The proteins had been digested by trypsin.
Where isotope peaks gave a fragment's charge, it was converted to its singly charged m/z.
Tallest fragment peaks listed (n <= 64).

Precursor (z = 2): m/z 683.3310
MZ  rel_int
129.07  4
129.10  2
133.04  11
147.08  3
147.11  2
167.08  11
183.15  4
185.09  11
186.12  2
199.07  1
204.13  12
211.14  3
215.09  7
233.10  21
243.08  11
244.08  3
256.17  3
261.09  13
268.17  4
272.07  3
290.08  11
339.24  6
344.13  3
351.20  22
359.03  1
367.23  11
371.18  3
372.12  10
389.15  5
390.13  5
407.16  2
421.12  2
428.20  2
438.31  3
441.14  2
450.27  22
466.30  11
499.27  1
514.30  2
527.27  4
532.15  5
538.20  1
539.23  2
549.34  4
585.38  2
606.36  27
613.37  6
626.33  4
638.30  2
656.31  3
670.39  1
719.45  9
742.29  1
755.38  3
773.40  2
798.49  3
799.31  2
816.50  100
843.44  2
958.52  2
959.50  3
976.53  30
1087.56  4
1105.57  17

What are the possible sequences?
EMEC[Carbamidomethyl]PLGVVFGK, probability 99%

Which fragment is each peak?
{"y8": 816.50, "y9": 976.53, "y6": 606.36, "y3": 351.20, "y4": 450.27, "a2": 233.10, "y10": 1105.57, "b2": 261.09, "y2": 204.13, "b2-H2O": 243.08, "imm C(cam)": 133.04, "int(EC[Carbamidomethyl])": 290.08, "int(PLGV)": 367.23, "int(PLGVV)": 466.30, "b3-H2O": 372.12, "y7": 719.45, "int(PLGVVF)": 613.37, "b3": 390.13, "b4-H2O": 532.15, "y5": 549.34, "int(PLG)": 268.17, "y10-H2O": 1087.56, "int(PL-CO)": 183.15, "int(PL)": 211.14, "int(GVV)": 256.17, "int(EC[Carbamidomethyl]-H2O)": 272.07, "y9-NH3": 959.50, "y1": 147.11, "int(C[Carbamidomethyl]PLG)": 428.20, "int(MEC[Carbamidomethyl])": 421.12, "b7-H2O": 799.31, "y1-H2O": 129.10, "y2-H2O": 186.12, "b6-H2O": 742.29}

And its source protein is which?
RING-type E3 ubiquitin transferase (LOC113492044, A0A7E5VA21, Trichoplusia ni), residues 106 to 117.